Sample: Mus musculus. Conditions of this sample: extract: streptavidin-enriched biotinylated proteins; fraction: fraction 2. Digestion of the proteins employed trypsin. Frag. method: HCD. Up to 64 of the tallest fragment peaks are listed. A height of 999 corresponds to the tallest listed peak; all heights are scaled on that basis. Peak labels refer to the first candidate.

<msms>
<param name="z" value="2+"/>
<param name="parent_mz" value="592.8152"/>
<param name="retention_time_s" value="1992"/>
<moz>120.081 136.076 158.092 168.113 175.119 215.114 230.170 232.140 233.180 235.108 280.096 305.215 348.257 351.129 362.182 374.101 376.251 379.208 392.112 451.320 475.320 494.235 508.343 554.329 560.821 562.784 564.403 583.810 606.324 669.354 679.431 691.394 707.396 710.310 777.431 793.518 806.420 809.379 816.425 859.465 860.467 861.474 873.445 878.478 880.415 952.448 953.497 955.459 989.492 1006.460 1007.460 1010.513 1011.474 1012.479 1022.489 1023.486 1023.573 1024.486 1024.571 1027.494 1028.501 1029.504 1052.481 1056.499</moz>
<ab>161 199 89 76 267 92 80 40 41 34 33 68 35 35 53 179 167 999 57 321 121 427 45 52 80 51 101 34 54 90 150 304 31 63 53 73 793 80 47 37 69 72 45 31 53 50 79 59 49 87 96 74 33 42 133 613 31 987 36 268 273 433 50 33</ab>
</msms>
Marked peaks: y1 +R (175.12) | y2 +G (232.14) | y3 +F (379.21) | y4 +D (494.24) | y6 +TD (710.31) | y7 +V (809.38) | b1 +[+304.2071]-A (376.25) | b2 +V (475.32) | b4 +TD (691.39) | b5 +D (806.42) | b6 +F (953.50) | b7 +G (1010.51) | y1-NH3 (158.09) | y2-NH3 (215.11) | y3-NH3 (362.18) | a1 (348.26) | precursor-H2O++ (583.81) | immonium F (120.08) | cleaved tag (305.22)
Proposed sequence: [+304.2071]-AVTDDFGR [secure, 99%]
Calculated mass: 1183.6158 Da | Precursor error: +0.0 ppm | Intensity explained: 42% | Protein: Rab3 GTPase-activating protein non-catalytic subunit (Rab3gap2, Q8BMG7) | Organism: Mus musculus | Measured neutral mass: 1183.616 Da | Order not shown by the fragments: T3-D4